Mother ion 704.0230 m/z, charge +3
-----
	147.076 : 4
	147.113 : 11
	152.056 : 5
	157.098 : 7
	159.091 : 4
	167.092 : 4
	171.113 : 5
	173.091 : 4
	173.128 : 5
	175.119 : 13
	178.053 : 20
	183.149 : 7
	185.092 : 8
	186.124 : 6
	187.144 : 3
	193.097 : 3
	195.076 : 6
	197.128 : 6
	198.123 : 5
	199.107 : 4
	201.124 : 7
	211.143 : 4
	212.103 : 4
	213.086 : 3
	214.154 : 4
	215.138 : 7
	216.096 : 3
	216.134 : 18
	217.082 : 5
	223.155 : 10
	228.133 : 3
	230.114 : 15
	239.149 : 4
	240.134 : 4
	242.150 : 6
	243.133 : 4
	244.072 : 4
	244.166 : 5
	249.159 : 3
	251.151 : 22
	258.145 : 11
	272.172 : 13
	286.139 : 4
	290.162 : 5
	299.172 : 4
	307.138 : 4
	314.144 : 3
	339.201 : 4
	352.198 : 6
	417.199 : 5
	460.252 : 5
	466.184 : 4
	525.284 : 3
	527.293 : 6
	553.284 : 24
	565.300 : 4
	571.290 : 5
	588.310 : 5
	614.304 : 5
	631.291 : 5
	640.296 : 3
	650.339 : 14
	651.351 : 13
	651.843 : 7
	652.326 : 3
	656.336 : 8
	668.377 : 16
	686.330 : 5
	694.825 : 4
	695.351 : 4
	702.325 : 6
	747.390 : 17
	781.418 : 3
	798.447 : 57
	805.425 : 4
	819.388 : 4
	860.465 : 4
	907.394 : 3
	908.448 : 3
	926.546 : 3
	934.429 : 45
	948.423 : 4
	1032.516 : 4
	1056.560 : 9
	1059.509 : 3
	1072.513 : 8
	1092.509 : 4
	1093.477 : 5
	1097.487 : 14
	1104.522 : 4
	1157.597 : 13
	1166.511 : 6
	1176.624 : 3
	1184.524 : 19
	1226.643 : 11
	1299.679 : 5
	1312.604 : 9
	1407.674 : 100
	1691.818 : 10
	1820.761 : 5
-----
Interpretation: [Carbamidomethyl]-VRVDEYDYSKPIQGQQK
Estimated confidence: toss-up
Alternative assignments: VRVD[Carbamidomethyl]EYDYSKPIQGQQK (long shot)
Fragment ions, assuming the first: y7 at 798.447, b7 at 934.429, b9 at 1184.524, b8 at 1097.487, y2-NH3 at 258.145, y1 at 147.113, b10 at 1312.604, b5 at 656.336, b1 at 157.098, b9-H2O at 1166.511, b4 at 527.293, y5-NH3 at 571.290, y4 at 460.252, y5 at 588.310, b3-NH3²⁺ at 198.123, int(IQG) at 299.172, b6 at 819.388, int(PIQ) at 339.201, int(QGQ) at 314.144, y8 at 926.546, y10 at 1176.624, y7-NH3 at 781.418

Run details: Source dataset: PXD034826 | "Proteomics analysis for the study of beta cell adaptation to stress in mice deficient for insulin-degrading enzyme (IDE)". The sample material stems from Mus musculus. Sample conditions: strain: NOD; material: pancreatic islets. Protein cleavage by trypsin. Tandem mass spectra were obtained on timsTOF. Peaks come from MaxQuant's processed lists, in which most multiply charged fragments are given as 1+.